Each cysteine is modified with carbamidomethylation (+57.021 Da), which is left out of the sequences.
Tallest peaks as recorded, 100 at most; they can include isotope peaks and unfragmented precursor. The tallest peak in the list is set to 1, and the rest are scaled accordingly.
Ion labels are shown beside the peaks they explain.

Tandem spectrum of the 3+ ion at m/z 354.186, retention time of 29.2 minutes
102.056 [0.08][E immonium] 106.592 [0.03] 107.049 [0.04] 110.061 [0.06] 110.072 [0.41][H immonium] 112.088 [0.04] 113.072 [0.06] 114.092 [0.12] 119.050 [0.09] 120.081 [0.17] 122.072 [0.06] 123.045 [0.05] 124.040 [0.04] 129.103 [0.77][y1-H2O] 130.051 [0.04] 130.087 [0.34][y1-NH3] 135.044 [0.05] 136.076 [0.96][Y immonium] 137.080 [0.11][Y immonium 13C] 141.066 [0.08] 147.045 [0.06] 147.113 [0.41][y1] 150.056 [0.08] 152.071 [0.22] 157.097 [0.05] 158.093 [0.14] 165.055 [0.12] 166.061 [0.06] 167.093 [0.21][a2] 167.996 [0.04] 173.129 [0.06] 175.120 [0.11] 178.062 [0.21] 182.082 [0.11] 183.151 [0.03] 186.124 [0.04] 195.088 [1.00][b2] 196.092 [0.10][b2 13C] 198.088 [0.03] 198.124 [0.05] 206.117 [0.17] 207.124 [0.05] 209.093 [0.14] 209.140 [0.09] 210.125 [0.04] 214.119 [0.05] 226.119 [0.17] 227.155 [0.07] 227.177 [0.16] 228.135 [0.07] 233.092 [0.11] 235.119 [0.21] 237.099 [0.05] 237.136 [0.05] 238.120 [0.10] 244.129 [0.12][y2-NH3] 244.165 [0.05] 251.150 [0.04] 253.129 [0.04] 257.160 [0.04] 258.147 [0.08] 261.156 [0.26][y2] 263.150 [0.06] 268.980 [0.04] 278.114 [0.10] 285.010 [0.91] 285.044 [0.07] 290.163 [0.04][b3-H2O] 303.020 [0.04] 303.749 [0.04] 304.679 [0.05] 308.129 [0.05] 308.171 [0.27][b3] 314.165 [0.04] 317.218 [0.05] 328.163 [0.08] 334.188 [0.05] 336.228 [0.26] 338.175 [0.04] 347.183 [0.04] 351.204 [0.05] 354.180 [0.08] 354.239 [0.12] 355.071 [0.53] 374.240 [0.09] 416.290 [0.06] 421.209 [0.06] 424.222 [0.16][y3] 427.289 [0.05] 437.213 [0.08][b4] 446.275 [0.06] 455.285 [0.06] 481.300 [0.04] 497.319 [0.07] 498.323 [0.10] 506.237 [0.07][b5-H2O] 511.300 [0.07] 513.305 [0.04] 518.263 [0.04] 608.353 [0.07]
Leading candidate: GHIESLYNK
Confidence in the match: secure, 98%
Molecular formula: C47H73N13O15
Share of listed intensity explained: 41%
Bonds covered: 6 of 8
Precursor neutral mass: 1059.536 Da

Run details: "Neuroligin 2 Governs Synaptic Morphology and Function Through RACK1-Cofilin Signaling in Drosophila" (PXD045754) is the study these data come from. The sample comes from Drosophila melanogaster. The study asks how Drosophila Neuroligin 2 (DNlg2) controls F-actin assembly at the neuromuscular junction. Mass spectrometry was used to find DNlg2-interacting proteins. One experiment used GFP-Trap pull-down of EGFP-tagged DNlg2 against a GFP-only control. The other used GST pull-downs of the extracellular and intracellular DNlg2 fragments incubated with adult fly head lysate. Sample details: extract: affinity pull-down. The proteins were cleaved with trypsin. Mass spectrometer Q Exactive, fragmentation HCD.